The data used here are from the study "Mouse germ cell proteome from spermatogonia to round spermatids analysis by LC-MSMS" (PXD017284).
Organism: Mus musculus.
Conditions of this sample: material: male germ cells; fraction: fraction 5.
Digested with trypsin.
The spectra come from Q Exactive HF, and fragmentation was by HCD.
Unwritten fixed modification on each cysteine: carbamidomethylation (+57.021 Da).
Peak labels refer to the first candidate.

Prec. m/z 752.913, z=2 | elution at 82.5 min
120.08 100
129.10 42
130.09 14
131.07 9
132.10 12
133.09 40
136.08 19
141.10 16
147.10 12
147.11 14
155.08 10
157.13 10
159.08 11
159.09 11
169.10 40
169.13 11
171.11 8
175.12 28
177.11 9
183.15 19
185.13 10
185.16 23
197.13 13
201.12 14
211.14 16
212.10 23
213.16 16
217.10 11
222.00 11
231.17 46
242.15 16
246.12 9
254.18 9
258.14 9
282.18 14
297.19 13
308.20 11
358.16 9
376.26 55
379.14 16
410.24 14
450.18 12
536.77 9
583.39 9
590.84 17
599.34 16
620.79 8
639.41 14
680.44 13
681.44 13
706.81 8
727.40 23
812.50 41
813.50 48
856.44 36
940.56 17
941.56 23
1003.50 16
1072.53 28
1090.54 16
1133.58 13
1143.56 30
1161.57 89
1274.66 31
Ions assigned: 132.10 -> y1, 231.17 -> y2, 599.34 -> b5, 727.40 -> b6, 856.44 -> b7, 1003.50 -> b8, 1090.54 -> b9, 1161.57 -> b10, 1274.66 -> b11, 213.16 -> y2-H2O, 1072.53 -> b9-H2O, 536.77 -> b9-H2O++, 1143.56 -> b10-H2O, 1133.58 -> a10, 358.16 -> internal LDE, 120.08 -> imm F
Proposed sequence: KLDELQEFSAIVL [99%]
Modifications: none | Formula: C69H113N15O22 | Matched intensity: 37% | Bonds covered: 8 of 12 | From protein: Porphobilinogen deaminase (Hmbs, P22907) | Taxon: Mus musculus | Order not fixed by the main ion series: K1-L5